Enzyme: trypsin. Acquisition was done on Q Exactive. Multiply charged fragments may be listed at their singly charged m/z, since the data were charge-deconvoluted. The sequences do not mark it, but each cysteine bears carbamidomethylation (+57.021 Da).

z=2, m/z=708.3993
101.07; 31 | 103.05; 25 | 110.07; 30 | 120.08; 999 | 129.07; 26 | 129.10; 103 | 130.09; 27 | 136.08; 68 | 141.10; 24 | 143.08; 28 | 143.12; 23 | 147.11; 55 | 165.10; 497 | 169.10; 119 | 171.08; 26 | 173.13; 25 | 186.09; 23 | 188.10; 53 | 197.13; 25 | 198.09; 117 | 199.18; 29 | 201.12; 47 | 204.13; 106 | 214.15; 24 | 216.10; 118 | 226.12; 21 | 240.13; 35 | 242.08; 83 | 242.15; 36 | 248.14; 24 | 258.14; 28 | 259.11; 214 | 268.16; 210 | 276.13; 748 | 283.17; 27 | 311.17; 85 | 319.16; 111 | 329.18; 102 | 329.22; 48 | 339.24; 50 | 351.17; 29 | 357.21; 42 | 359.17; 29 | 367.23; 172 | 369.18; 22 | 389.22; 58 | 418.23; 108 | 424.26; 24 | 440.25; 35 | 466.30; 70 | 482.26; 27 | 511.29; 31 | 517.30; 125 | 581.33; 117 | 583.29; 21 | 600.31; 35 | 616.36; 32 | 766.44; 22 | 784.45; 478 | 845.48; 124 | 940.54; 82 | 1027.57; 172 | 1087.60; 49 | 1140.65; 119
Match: FQLSGVPAVVVDGK
Conf.: 99%
Could also be: -
Mods: none
Molecular formula: C65H106N16O19
Error: +1.4 ppm
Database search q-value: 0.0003
Observed mass: 1414.784 Da
Order taken from the database: F1-Q2, G5-V6, P7-A8
Interpreted peaks: 120.08 is imm(F), 276.13 is b2, 784.45 is y8, 259.11 is b2-NH3, 268.16 is internal VPA, 1027.57 is y11, 367.23 is internal VPAV, 517.30 is y5, 169.10 is internal PA, 1140.65 is y12, 581.33 is internal PAVVVD, 319.16 is y3, 418.23 is y4, 204.13 is y2, 129.10 is y1-H2O, 329.18 is internal QLS, 311.17 is internal QLS-H2O, 940.54 is y10, 466.30 is internal PAVVV, 389.22 is b3, 147.11 is y1, 201.12 is internal LS, 357.21 is internal LSGV, 242.15 is internal QL, 240.13 is internal LSG-H2O, 616.36 is y6, 101.07 is imm(Q), 258.14 is internal LSG, 130.09 is y1-NH3, 197.13 is internal VP, 173.13 is internal LS-CO, 141.10 is internal PA-CO, 214.15 is internal QL-CO, 248.14 is a2, 766.44 is y8-H2O